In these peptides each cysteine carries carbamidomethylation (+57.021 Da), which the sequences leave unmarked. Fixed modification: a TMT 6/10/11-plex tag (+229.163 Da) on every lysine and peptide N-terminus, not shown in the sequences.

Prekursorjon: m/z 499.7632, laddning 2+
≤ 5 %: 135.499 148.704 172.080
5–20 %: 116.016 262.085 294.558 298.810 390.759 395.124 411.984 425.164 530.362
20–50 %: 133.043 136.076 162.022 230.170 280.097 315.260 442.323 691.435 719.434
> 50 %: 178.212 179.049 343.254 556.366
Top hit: IVGGYTC
ID confidence: confident
Mods: only the fixed ones
Chemical formula: C41[13C]4H72N9[15N]O13S
Monoisotopic mass: 997.5106 Da
Share of listed intensity explained: 76%
Bonds covered: 5 of 6
Observed mass: 997.512 Da
Peptide ends: one end was not made by the enzyme
Order taken from the database: none
Peak assignments:
179.05	y1
556.37	b4
343.25	b1
230.17	cleaved tag
136.08	imm. Y
691.44	a5
315.26	a1
133.04	imm. C(cam)
280.10	y2
442.32	b2
719.43	b5
262.09	y2-H2O

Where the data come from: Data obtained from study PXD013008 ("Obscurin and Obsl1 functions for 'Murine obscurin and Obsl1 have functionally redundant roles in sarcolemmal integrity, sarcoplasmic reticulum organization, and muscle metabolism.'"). The origin of the sample is Mus musculus. The sample: run type: fraction series; material: soleus muscle. Proteolysis was carried out with trypsin. For these measurements the instrument was LTQ Orbitrap Elite and fragmentation was done by HCD.